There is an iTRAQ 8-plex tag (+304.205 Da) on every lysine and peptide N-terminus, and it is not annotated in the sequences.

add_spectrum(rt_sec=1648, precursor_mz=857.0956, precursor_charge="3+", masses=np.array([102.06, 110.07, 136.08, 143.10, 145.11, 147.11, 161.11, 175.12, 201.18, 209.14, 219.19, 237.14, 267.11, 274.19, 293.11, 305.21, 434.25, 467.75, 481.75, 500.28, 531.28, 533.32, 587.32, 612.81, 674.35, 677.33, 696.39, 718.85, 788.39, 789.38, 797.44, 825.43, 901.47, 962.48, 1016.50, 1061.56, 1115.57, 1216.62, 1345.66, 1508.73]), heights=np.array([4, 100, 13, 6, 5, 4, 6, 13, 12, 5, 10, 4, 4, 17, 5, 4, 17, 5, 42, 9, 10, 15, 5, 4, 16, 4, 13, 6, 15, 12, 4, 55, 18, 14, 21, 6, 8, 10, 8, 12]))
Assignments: y1 +R 175.12, y2 +V 274.19, y4 +PE 500.28, y5 +S 587.32, y6 +S 674.35, y7 +N 788.39, y8 +I 901.47, y9 +D 1016.50, y10 +V 1115.57, y11 +T 1216.62, y12 +E 1345.66, y13 +Y 1508.73, b1 +E 434.25, b2 +V 533.32, b3 +Y 696.39, b4 +E 825.43, b5 +H 962.48, b5(2+) 481.75, b6 +V 1061.56, b6(2+) 531.28, b7(2+) +Y 612.81, b8(2+) +E 677.33, b9-H2O(2+) 718.85, a4 797.44, int(HV-CO) 209.14, int(HV) 237.14, int(EH) 267.11, int(YE) 293.11, Imm-E 102.06, Imm-H 110.07, Imm-Y 136.08
Match: EVYEHVYETVDINSSPEVR
Confidence: high
Modifications: only the fixed ones | Molecular formula: C106[13C]7H173N28[15N]O39 | Theoretical neutral mass: 2568.2651 Da | Matched intensity: 88% | Backbone bonds with an ion: 17 of 18 | Protein's organism: Acanthochromis polyacanthus

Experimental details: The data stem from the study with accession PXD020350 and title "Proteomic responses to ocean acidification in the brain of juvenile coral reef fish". Taxon: Acanthochromis polyacanthus. Experimental condition: material: whole brain; time: juvenile, 5 weeks old; extract: protein, tryptic peptides, SCX fractionated; mixed channels: control and elevated CO2 (short-term, long-term, inter-generational) for sensitive and tolerant parental phenotypes. The proteins underwent trypsin digestion. Data acquired on Q Exactive HF.